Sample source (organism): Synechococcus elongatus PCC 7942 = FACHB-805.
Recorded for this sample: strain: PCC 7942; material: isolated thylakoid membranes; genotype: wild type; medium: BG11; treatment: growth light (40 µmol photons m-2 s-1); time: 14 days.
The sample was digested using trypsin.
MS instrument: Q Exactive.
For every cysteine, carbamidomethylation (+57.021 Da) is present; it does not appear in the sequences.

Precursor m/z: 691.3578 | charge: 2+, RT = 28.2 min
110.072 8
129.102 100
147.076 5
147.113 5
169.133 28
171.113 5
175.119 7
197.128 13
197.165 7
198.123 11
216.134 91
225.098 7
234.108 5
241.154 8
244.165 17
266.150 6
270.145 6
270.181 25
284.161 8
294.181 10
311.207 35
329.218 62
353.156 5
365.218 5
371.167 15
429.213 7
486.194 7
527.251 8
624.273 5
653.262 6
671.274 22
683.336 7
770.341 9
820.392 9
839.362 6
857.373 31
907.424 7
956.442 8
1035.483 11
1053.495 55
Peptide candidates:
- SKIPVSVGQDHSQ (secure, 99%)
PTMs: none; Formula: C58H96N18O21; Mass error: +0.9 ppm; Backbone bonds with an ion: 10 of 12; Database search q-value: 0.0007; Precursor neutral mass: 1380.701 Da; Stretches of unproven order: S1-K2, G8-Q9
Peak annotations:
110.072 8 H immonium
129.102 100 none
147.076 5 y1
147.113 5 none
169.133 28 int PV-CO
171.113 5 none
175.119 7 none
197.128 13 int PV
197.165 7 none
198.123 11 b2-H2O
216.134 91 b2
225.098 7 int HS
234.108 5 y2
241.154 8 none
244.165 17 none
266.150 6 int PVS-H2O
270.145 6 none
270.181 25 none
284.161 8 int PVS
294.181 10 none
311.207 35 b3-H2O
329.218 62 b3
353.156 5 y3-H2O
365.218 5 none
371.167 15 y3
429.213 7 none
486.194 7 y4
527.251 8 y10^2
624.273 5 none
653.262 6 y6-H2O
671.274 22 y6
683.336 7 none
770.341 9 y7
820.392 9 none
839.362 6 y8-H2O
857.373 31 y8
907.424 7 none
956.442 8 y9
1035.483 11 y10-H2O
1053.495 55 y10